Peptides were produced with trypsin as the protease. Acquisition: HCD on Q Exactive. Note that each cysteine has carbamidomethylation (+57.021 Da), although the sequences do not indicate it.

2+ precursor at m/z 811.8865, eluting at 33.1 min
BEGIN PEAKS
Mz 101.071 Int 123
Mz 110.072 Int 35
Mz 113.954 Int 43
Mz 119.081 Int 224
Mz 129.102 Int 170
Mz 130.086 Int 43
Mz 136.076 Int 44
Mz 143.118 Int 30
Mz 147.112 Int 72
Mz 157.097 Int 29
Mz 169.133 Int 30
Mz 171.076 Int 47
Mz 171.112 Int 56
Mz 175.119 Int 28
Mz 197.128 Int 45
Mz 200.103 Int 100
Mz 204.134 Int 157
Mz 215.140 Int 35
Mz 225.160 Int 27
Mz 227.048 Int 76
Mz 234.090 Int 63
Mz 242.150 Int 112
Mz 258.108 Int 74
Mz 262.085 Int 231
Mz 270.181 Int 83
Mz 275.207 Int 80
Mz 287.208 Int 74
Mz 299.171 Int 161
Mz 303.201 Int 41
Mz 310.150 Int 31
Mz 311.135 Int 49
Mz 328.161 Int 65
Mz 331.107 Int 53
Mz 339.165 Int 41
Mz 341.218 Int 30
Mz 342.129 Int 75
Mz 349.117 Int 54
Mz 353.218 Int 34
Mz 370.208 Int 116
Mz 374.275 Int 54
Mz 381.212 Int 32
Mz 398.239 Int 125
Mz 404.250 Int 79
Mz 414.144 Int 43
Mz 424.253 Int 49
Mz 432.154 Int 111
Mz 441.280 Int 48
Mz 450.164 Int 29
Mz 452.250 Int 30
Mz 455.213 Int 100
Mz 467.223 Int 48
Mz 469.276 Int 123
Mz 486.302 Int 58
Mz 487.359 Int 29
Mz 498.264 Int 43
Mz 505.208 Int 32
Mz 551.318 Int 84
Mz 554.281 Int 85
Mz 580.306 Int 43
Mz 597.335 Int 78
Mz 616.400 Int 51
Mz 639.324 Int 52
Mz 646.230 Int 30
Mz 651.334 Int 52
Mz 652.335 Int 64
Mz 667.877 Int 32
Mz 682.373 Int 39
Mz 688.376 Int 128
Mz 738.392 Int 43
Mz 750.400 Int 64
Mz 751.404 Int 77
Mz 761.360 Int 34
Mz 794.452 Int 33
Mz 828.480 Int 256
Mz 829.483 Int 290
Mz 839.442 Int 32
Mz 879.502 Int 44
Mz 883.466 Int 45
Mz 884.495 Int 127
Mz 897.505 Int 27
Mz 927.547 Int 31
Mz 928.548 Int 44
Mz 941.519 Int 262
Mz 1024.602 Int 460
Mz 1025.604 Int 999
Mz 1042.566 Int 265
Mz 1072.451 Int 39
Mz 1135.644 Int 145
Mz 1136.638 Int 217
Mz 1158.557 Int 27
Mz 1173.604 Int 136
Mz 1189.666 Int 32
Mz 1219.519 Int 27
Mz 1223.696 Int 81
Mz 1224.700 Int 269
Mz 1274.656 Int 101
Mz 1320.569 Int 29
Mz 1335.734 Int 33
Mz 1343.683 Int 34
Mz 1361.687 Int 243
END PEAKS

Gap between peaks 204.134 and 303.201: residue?
Between the peaks lies a gap of 99.067, matching valine (V), for which the residue mass is 99.068.

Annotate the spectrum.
{"147.112": "y1 +K", "204.134": "y2 +G", "303.201": "y3 +V", "404.250": "y4 +T", "551.318": "y5 +F", "688.376": "y6 +H", "884.495": "y8 +PV", "941.519": "y9 +G", "1042.566": "y10 +T", "1173.604": "y11 +M", "1274.656": "y12 +T", "1361.687": "y13 +S", "761.360": "y14²⁺ +C", "262.085": "b2 +TC", "349.117": "b3 +S", "450.164": "b4 +T", "1072.451": "b10", "1219.519": "b11 +F", "1320.569": "b12 +T", "129.102": "y1-H2O", "130.086": "y1-NH3", "1343.683": "y13-H2O", "331.107": "b3-H2O", "432.154": "b4-H2O", "234.090": "a2", "110.072": "H immonium"}

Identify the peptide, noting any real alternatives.
TCSTMTGPVHFTVGK (confidence 99%)
Likely interfering peptide: VGLQAQPVPDEIVKK/2 at m/z 810.97, with b2 157.097, b3 270.181, y2 275.207, y3 374.275, b4 398.239, b5 469.276, y4 487.359, b6 597.335, y5 616.400, y7 828.480, y8 927.547, y9 1024.602, y11 1223.696